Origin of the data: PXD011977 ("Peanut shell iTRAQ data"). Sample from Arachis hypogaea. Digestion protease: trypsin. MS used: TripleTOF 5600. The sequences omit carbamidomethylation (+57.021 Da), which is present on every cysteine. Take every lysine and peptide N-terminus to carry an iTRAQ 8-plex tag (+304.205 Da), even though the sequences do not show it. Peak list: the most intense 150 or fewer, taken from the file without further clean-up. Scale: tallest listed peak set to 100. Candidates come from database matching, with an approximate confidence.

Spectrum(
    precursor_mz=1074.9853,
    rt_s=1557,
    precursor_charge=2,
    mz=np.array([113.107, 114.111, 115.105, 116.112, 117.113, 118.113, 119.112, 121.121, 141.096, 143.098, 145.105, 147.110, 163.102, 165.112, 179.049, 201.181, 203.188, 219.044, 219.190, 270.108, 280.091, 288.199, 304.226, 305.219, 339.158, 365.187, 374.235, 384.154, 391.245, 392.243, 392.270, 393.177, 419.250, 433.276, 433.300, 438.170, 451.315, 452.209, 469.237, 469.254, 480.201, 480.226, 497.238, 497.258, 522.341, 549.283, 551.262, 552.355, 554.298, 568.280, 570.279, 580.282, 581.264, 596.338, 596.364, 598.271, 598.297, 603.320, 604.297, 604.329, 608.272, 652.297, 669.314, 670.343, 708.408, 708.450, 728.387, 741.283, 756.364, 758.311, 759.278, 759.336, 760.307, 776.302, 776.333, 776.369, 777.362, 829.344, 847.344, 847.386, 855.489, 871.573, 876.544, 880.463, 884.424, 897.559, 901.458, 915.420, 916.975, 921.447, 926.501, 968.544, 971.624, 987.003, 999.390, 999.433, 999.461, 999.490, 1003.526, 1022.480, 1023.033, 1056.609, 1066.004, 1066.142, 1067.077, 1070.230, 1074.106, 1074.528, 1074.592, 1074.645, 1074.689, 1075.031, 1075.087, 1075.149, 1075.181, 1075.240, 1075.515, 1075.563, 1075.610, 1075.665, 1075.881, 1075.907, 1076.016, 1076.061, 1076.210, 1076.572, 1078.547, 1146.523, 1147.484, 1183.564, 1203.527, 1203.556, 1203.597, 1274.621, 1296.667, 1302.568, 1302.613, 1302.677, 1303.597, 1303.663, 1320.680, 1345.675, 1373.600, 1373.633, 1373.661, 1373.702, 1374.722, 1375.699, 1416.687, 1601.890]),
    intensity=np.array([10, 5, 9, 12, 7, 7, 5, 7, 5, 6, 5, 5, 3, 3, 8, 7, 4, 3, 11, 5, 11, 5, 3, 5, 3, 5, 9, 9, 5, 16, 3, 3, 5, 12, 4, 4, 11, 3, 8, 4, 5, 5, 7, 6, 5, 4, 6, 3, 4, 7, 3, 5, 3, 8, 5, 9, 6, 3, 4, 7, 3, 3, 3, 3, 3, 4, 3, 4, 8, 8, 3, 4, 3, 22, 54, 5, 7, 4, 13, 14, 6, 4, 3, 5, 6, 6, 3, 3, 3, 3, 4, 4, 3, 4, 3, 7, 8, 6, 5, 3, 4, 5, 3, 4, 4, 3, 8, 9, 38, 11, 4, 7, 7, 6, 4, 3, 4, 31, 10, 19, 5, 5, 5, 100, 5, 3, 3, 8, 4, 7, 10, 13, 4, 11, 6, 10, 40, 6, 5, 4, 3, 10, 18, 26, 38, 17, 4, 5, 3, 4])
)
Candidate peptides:
* QYCQDFGVAPGDNLTC: secure
Elemental formula: C84[13C]7H137N24[15N]O31S2; Calculated mass: 2147.9559 Da; Bond coverage: 12 of 15; Protein match: chitinase (Ahy_A08g039016, A0A445BVD0); Taxon: Arachis hypogaea; Neutral mass: 2147.956 Da; Order not fixed by the main ion series: P10-N13
Fragment matches:
- 113.107: reporter
- 114.111: reporter
- 115.105: reporter
- 116.112: reporter
- 117.113: reporter
- 118.113: reporter
- 119.112: reporter
- 121.121: reporter
- 179.049: y1+
- 270.108: internal PGD
- 280.091: y2+
- 384.154: internal PGDN
- 393.177: y3+
- 433.276: b1+
- 497.238: internal PGDNL
- 596.338: b2+
- 756.364: b3+
- 758.311: y7-H2O+
- 776.333: y7+
- 829.344: y8-H2O+
- 884.424: b4+
- 999.461: b5+
- 1146.523: b6+
- 1203.527: b7+
- 1274.621: a8+
- 1302.613: b8+
- 1373.633: b9+